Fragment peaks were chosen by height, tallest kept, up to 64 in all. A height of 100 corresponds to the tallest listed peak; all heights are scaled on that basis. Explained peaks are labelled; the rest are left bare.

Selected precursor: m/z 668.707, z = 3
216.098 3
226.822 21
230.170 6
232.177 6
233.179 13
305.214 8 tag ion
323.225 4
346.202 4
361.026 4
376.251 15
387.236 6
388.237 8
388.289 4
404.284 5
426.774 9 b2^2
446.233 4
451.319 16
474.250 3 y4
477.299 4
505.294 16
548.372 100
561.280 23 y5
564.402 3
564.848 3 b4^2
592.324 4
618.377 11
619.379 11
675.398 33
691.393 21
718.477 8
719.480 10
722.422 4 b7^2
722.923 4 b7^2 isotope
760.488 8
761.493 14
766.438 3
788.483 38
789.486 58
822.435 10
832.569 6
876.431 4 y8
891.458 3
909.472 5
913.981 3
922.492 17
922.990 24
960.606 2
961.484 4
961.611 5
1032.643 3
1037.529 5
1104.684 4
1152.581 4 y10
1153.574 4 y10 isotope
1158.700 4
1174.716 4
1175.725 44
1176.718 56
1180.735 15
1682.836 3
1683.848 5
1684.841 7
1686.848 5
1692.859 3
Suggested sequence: [TMTpro]-K[TMTpro]DYISIDSPMAR
Confidence: fairly high, 90%
Lower-ranked matches: none in contention
Modified residues: a TMTpro tag on the N-terminus and a TMTpro tag on K1 | Formula: C76[13C]14H148N18[15N]4O26S | Calculated mass: 2003.1007 Da | Explained intensity: 9% | Neutral mass: 2003.099 Da | Order not fixed by the main ion series: K1-D2, Y3-I4, S5-D7, P9-R12

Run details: Enzyme used for proteolysis: trypsin. Spectra from Orbitrap Fusion Lumos.